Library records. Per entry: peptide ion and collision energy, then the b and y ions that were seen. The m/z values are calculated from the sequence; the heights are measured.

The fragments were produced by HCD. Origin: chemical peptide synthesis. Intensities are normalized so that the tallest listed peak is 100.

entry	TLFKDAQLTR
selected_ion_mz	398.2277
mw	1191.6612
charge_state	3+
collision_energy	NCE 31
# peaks
(175.119,31%) = y1+
(215.139,16%) = b2+
(276.167,38%) = y2+
(389.251,28%) = y3+
(416.238,52%) = y7++
(489.772,36%) = y8++
(517.309,15%) = y4+
(588.346,27%) = y5+
(703.373,100%) = y6+
(831.468,11%) = y7+
$$$$

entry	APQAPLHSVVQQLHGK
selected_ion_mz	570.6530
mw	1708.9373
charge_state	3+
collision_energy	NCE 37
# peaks
(147.113,16%) = y1+
(169.097,54%) = b2+
(204.134,52%) = y2+
(297.156,63%) = b3+
(341.193,100%) = y3+
(358.198,9%) = b7++
(368.193,15%) = b4+
(405.235,6%) = y7++
(454.277,27%) = y4+
(498.285,6%) = y9++
(500.782,2%) = b10++
(566.815,51%) = y10++
(578.330,15%) = b6+
(582.336,16%) = y5+
(623.357,6%) = y11++
(628.841,5%) = b12++
(671.883,38%) = y12++
(707.402,38%) = y13++
(710.394,33%) = y6+
(715.389,7%) = b7+
(753.912,15%) = b14++
(771.431,7%) = y14++
(802.421,4%) = b8+
(809.463,56%) = y7+
(819.957,6%) = y15++
(901.489,4%) = b9+
(908.531,28%) = y8+
(995.563,66%) = y9+
(1000.557,3%) = b10+
(1132.622,19%) = y10+
(1245.706,7%) = y11+
(1342.759,8%) = y12+
$$$$

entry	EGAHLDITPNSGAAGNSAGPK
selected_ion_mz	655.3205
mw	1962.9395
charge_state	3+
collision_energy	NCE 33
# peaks
(147.113,21%) = y1+
(187.071,14%) = b2+
(198.087,6%) = b4++
(244.166,61%) = y2+
(301.187,25%) = y3+
(372.224,7%) = y4+
(395.167,13%) = b4+
(458.728,6%) = y11++
(459.256,9%) = y5+
(508.251,20%) = b5+
(564.276,35%) = y13++
(568.273,28%) = b11++
(573.299,19%) = y6+
(596.783,8%) = b12++
(623.278,30%) = b6+
(630.321,99%) = y7+
(701.358,100%) = y8+
(736.362,36%) = b7+
(772.395,33%) = y9+
(785.397,15%) = y17++
(829.416,56%) = y10+
(837.410,69%) = b8+
(916.448,38%) = y11+
(1030.491,19%) = y12+
(1048.506,18%) = b10+
(1127.544,9%) = y13+
(1135.538,13%) = b11+
$$$$

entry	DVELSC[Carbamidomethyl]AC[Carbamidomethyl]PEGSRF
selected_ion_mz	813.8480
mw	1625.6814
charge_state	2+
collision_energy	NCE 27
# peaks
(166.086,1%) = y1+
(215.103,44%) = b2+
(322.187,6%) = y2+
(344.145,88%) = b3+
(409.219,4%) = y3+
(426.687,1%) = y7++
(457.229,22%) = b4+
(466.241,23%) = y4+
(542.221,6%) = y9++
(544.261,12%) = b5+
(585.737,6%) = y10++
(595.283,5%) = y5+
(642.279,8%) = y11++
(692.336,100%) = y6+
(704.292,3%) = b6+
(706.800,5%) = y12++
(775.329,8%) = b7+
(852.367,52%) = y7+
(923.404,39%) = y8+
(935.360,7%) = b8+
(1083.435,42%) = y9+
(1161.455,1%) = b10+
(1170.467,77%) = y10+
(1283.551,16%) = y11+
(1412.593,4%) = y12+
$$$$

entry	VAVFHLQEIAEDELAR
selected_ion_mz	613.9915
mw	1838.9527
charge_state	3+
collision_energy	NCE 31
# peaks
(171.113,47%) = b2+
(175.119,25%) = y1+
(246.156,16%) = y2+
(270.181,10%) = b3+
(359.240,18%) = y3+
(398.229,10%) = b7++
(402.198,5%) = y7++
(462.751,18%) = b8++
(488.283,27%) = y4+
(554.309,6%) = b5+
(603.310,55%) = y5+
(667.393,8%) = b6+
(712.362,19%) = y12++
(732.352,67%) = y6+
(785.897,17%) = y13++
(795.451,13%) = b7+
(803.389,100%) = y7+
(835.431,42%) = y14++
(870.949,47%) = y15++
(916.473,15%) = y8+
(924.494,69%) = b8+
(1037.578,13%) = b9+
(1045.516,11%) = y9+
(1173.575,15%) = y10+
(1286.659,9%) = y11+
$$$$

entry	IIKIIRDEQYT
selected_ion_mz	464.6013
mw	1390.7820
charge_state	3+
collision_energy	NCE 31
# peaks
(120.066,100%) = y1+
(227.175,25%) = b2+
(283.129,13%) = y2+
(355.270,9%) = b3+
(426.787,6%) = b7++
(468.354,10%) = b4+
(491.308,11%) = b8++
(555.338,19%) = b9++
(636.869,1%) = b10++
(852.567,2%) = b7+
(981.609,13%) = b8+
(1109.668,17%) = b9+
$$$$

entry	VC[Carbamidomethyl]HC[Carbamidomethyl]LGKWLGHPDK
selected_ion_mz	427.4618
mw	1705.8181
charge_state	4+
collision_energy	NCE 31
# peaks
(147.113,40%) = y1+
(180.100,16%) = y3++
(248.629,4%) = y4++
(260.106,9%) = b2+
(262.140,25%) = y2+
(333.682,4%) = y6++
(359.193,100%) = y3+
(384.217,14%) = y10+++
(397.165,10%) = b3+
(426.722,9%) = y7++
(483.247,23%) = y12+++
(490.769,3%) = y8++
(496.251,5%) = y4+
(519.280,3%) = y9++
(536.591,24%) = y13+++
(553.273,50%) = y5+
(557.196,4%) = b4+
(575.822,13%) = y10++
(655.837,13%) = y11++
(666.357,43%) = y6+
(852.436,25%) = y7+
$$$$

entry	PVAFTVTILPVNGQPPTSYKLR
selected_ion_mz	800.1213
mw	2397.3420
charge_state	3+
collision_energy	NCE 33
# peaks
(175.119,7%) = y1+
(197.128,28%) = b2+
(268.166,26%) = b3+
(288.203,3%) = y2+
(415.234,13%) = b4+
(432.751,10%) = y7++
(481.277,64%) = y8++
(516.282,7%) = b5+
(615.350,15%) = b6+
(630.838,3%) = y11++
(666.393,3%) = y5+
(680.373,3%) = y12++
(716.398,9%) = b7+
(728.899,26%) = y13++
(767.441,6%) = y6+
(785.441,12%) = y14++
(829.482,10%) = b8+
(841.983,3%) = y15++
(864.494,23%) = y7+
(892.507,3%) = y16++
(942.041,8%) = y17++
(942.566,14%) = b9+
(961.547,100%) = y8+
(1089.605,5%) = y9+
(1101.618,5%) = y20++
(1146.627,9%) = y10+
(1260.670,12%) = y11+
(1456.791,27%) = y13+
(1569.875,3%) = y14+
$$$$

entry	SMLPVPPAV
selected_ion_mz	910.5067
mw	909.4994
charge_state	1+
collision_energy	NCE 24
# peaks
(219.080,1%) = b2+
(286.176,1%) = y3+
(332.164,3%) = b3+
(383.229,100%) = y4+
(429.217,4%) = b4+
(528.285,8%) = b5+
(579.350,22%) = y6+
(625.338,4%) = b6+
(692.434,6%) = y7+
(722.391,1%) = b7+
(793.428,4%) = b8+
$$$$

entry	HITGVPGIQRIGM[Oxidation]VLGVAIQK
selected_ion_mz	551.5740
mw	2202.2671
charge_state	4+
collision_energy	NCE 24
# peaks
(147.113,5%) = y1+
(251.150,7%) = b2+
(275.171,3%) = y2+
(331.685,3%) = b7++
(364.737,8%) = y7++
(388.227,5%) = b8++
(388.255,4%) = y3+
(409.219,6%) = b4+
(452.256,3%) = b9++
(459.293,9%) = y4+
(459.587,20%) = b13+++
(508.288,63%) = b5+
(530.305,5%) = b15+++
(530.307,5%) = b10++
(549.312,7%) = b16+++
(558.361,7%) = y5+
(566.003,95%) = y16+++
(615.382,100%) = y6+
(650.892,8%) = y12++
(662.362,13%) = b7+
(688.877,49%) = b13++
(714.921,26%) = y13++
(728.466,12%) = y7+
(738.411,91%) = b14++
(771.463,6%) = y14++
(775.446,4%) = b8+
(794.953,4%) = b15++
(799.974,15%) = y15++
(823.464,11%) = b16++
(827.535,4%) = y8+
(848.501,14%) = y16++
$$$$

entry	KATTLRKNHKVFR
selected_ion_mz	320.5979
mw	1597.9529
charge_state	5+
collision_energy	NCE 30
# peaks
(175.119,64%) = y1+
(229.475,9%) = y5+++
(322.187,74%) = y2+
(343.708,30%) = y5++
(362.221,14%) = y8+++
(399.916,13%) = y9+++
(402.235,9%) = b4+
(421.256,100%) = y3+
(433.598,44%) = y10+++
(464.777,8%) = y7++
(467.281,25%) = y11+++
(549.351,52%) = y4+
(599.370,10%) = y9++
(686.410,8%) = y5+
$$$$

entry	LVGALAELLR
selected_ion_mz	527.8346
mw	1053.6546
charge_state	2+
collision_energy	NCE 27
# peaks
(175.119,3%) = y1+
(213.160,28%) = b2+
(270.181,7%) = b3+
(341.218,10%) = b4+
(357.729,3%) = y6++
(401.287,3%) = y3+
(454.302,4%) = b5+
(530.330,6%) = y4+
(601.367,27%) = y5+
(714.451,17%) = y6+
(785.488,6%) = y7+
(842.509,100%) = y8+
(941.578,5%) = y9+
$$$$

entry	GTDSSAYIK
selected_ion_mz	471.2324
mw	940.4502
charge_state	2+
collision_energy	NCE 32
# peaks
(147.113,36%) = y1+
(159.076,56%) = b2+
(260.197,39%) = y2+
(274.103,4%) = b3+
(291.168,1%) = y5++
(334.684,1%) = y6++
(361.135,27%) = b4+
(423.260,28%) = y3+
(448.167,1%) = b5+
(494.297,23%) = y4+
(519.205,1%) = b6+
(581.329,35%) = y5+
(668.361,60%) = y6+
(682.268,1%) = b7+
(783.388,100%) = y7+
$$$$

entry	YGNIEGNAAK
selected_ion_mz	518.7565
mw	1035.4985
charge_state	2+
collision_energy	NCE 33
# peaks
(147.113,15%) = y1+
(218.150,12%) = y2+
(221.092,41%) = b2+
(289.187,9%) = y3+
(335.135,63%) = b3+
(351.693,2%) = y7++
(408.714,2%) = y8++
(448.219,4%) = b4+
(460.251,59%) = y5+
(589.294,100%) = y6+
(702.378,39%) = y7+
(816.421,30%) = y8+
(819.363,2%) = b8+
(873.442,63%) = y9+
$$$$